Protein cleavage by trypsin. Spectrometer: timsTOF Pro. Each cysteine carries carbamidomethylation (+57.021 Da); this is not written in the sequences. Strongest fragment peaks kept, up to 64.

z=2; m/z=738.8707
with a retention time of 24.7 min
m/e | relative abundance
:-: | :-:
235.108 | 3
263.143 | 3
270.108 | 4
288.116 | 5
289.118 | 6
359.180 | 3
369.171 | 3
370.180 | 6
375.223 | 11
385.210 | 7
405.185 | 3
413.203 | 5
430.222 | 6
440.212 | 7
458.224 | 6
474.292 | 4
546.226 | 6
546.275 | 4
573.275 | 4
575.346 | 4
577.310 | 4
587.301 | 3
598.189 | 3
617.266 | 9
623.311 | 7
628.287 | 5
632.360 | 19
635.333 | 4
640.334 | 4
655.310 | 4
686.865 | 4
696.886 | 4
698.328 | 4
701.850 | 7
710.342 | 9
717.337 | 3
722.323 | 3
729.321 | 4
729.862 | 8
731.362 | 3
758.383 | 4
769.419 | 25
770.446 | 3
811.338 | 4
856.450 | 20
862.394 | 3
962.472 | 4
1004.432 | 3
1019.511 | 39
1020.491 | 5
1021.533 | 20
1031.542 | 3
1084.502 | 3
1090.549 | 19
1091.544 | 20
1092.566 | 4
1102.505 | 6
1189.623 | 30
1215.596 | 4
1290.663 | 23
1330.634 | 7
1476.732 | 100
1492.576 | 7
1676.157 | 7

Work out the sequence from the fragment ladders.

A neutral mass of 1475.727 Da follows from the precursor at m/z 738.8707 with charge 2+.

With water plus a proton (19.018) as the starting point, the y ladder from the C-terminus reads:
y ion 375.223: +356.205 = an unresolved gap
y ion 474.292: +99.069 = V
y ion 575.346: +101.054 = T
y ion 632.360: +57.014 = G
y ion 769.419: +137.059 = H
y ion 856.450: +87.031 = S
y ion 1019.511: +163.061 = Y
y ion 1090.549: +71.038 = A
y ion 1189.623: +99.074 = V
y ion 1290.663: +101.040 = T
Interval from the last y ion to the full peptide (MH+): 186.07 = tentatively W, or A + D, or E + G, order unknown

b ladder as read from the N-terminus, with a proton (1.007) as the base:
b ion 288.116: +287.109 = tentatively T + W, order unknown
b ion 458.224: +170.108 = tentatively A + V, or G + L/I, order unknown
b ion 1102.505: +644.281 = an unresolved gap
b ion 1215.596: +113.091 = L/I
b ion 1330.634: +115.038 = D
The gap from the last b ion to the whole peptide (MH+, less water) is 128.09, which corresponds to K

The steps fix [186.07 Da]TVAYSHGTVLDK, where a mass stands for residues that they leave open. L = Leu or Ile.

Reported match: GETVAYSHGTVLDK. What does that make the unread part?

186.07 Da is GE, whose residues add up to 186.064.
Peptide mass: 1475.726 Da (calculated).

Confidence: very strong
Peak assignments: 375.223 (y3), 474.292 (y4), 575.346 (y5), 632.360 (y6), 769.419 (y7), 385.210 (y7 2+), 856.450 (y8), 1019.511 (y9), 1090.549 (y10), 1189.623 (y11), 1290.663 (y12), 288.116 (b3), 458.224 (b5), 1102.505 (b11), 1215.596 (b12), 1330.634 (b13), 701.850 (y13-NH3 2+), 270.108 (b3-H2O), 369.171 (b4-H2O), 440.212 (b5-H2O), 1084.502 (b11-H2O), 729.862 (prec-H2O 2+), 1476.732 (prec), 235.108 (internal-AY), 1091.544 (y10 isotope)